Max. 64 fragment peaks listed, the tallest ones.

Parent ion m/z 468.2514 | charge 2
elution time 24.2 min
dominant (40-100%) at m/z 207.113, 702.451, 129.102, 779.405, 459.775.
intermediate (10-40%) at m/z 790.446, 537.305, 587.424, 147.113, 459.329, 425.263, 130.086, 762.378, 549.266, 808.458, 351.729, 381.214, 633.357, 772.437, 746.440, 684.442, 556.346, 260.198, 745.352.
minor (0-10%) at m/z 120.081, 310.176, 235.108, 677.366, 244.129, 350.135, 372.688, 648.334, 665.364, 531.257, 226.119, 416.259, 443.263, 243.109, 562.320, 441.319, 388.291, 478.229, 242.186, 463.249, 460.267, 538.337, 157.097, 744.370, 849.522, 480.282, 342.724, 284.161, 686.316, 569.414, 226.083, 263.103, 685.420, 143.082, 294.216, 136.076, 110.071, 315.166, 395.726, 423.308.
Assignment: GVNQGVAYK [99%]
PTMs: none
Intensity explained: 30%
Protein: Set1/Ash2 histone methyltransferase complex subunit ASH2 (ASH2L, Q9UBL3)
Position in protein: 547-555
Neutral mass: 934.488 Da
Residues the ladder does not order: G1-V2
Fragment assignments: a2 (129.102), y1-NH3 (130.086), imm. Y (136.076), y1 (147.113), b2 (157.097), y2 (310.176), y3 (381.214), y4 (480.282), y5 (537.305), y6-NH3 (648.334), y6 (665.364), y7-NH3 (762.378), y7 (779.405)
Likely interfering peptide: SFDKAKLK, charge 2, m/z 468.78; its peaks: b2 (235.108), y2 (260.198), b3 (350.135), y3 (388.291), y4 (459.329), b4 (478.229), b5 (549.266), y5 (587.424), b6 (677.366), y6 (702.451), b7 (790.446), y7 (849.522)

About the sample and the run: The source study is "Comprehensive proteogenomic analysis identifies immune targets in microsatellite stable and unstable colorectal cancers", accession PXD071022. Taxon: Homo sapiens. Experimental condition: material: primary tumor tissue (colon); clinical group: colorectal adenocarcinoma; extract: HLA class I peptides (W6/32 immunoprecipitation). Undigested sample; no protease applied. Spectrometer: Orbitrap Ascend.